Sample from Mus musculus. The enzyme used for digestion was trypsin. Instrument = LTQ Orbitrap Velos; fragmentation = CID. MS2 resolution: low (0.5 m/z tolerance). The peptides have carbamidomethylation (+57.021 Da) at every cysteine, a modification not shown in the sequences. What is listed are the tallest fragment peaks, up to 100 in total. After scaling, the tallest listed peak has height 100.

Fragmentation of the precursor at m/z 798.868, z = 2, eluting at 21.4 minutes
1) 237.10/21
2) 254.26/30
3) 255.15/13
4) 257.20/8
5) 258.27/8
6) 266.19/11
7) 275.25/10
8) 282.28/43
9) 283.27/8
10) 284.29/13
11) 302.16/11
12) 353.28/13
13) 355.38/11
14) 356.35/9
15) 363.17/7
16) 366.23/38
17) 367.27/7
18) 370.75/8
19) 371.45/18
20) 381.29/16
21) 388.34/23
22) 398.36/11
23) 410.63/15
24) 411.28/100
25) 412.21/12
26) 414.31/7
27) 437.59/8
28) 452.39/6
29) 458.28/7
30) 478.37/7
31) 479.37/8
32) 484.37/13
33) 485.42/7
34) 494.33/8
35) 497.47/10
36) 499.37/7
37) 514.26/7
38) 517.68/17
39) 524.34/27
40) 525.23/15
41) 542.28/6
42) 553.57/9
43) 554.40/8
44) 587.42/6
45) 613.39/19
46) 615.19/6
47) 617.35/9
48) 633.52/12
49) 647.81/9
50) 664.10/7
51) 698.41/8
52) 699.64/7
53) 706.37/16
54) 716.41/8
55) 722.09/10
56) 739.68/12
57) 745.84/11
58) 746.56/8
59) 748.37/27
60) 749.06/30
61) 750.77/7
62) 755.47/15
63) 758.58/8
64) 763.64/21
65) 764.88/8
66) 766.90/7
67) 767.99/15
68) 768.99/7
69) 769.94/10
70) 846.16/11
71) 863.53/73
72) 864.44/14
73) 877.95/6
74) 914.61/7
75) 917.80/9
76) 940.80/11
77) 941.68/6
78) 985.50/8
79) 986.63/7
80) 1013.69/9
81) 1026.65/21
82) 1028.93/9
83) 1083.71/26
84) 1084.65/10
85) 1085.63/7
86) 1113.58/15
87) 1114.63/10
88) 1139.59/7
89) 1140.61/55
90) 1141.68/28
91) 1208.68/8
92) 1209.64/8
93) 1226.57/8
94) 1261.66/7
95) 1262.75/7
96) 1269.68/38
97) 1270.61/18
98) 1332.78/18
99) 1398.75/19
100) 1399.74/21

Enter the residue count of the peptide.
The peptide has 14 residues.

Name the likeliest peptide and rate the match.
1. TPEEGGYSYEISEK[Label:13C(6)15N(2)] [0.99]

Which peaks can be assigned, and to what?
284.29 = y2+, 371.45 = y3+, 484.37 = y4+, 613.39 = y5+, 863.53 = y7+, 1026.65 = y8+, 1083.71 = y9+, 542.28 = y9++, 1140.61 = y10+, 1269.68 = y11+, 1398.75 = y12+, 514.26 = b5+, 1113.58 = b10+, 1226.57 = b11+, 353.28 = y3-H2O+, 758.58 = y6-H2O+, 716.41 = b7-H2O+, 1208.68 = b11-H2O+, 706.37 = a7+, 864.44 = y7+ M+1, 1084.65 = y9+ M+1, 1114.63 = b10+ M+1, 1141.68 = y10+ M+1, 1270.61 = y11+ M+1

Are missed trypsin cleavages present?
It has none.